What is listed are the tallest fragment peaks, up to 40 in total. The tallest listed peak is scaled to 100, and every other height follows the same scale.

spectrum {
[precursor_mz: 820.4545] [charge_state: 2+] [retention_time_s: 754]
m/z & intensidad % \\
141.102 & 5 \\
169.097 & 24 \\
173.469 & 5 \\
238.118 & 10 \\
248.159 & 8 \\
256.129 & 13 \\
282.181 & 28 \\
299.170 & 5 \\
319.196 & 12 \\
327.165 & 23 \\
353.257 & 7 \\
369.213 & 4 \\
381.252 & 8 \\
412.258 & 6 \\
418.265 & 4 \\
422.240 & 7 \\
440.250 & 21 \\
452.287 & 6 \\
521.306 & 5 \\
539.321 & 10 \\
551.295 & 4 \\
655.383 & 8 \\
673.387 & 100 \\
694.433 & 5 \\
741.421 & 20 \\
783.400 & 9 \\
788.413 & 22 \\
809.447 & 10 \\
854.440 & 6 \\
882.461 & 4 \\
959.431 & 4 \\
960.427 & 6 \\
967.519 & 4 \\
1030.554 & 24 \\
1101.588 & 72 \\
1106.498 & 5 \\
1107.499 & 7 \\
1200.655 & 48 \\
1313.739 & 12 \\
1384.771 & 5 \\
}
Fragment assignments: 248.159 y2 | 319.196 y3 | 418.265 y4 | 673.387 y7 | 788.413 y8 | 1030.554 y9 | 1101.588 y10 | 551.295 y10++ | 1200.655 y11 | 1313.739 y12 | 1384.771 y13 | 741.421 y14++ | 256.129 b3 | 327.165 b4 | 440.250 b5 | 539.321 b6 | 967.519 b9 | 655.383 y7-H2O | 238.118 b3-H2O | 422.240 b5-H2O | 521.306 b6-H2O | 299.170 a4 | 412.258 a5 | 141.102 internal PA-CO | 169.097 internal PA | 282.181 internal PAL | 369.213 internal SPAL | 381.252 internal PALV | 452.287 internal PALVA
Peptide candidates:
  ASPALVAK(gg)DPGTVATK [99%]
Molecular formula: C71H122N20O24
Calculated mass: 1638.8941 Da
Error: +0.2 ppm
Explained intensity: 88%
Protein: Signal transducing adapter molecule 1 (Stam, P70297)
Position in protein: 155-170
Measured neutral mass: 1638.894 Da
Order taken from the database: A1-S2, P10-T12, T15-K16

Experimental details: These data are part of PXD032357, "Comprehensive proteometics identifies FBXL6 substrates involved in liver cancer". The sample was taken from Mus musculus. The sample: material: liver tissue; health: tumour-adjacent tissue. Enzyme used for proteolysis: trypsin. The fragmentation method was HCD, and the measurements were made on Orbitrap Fusion.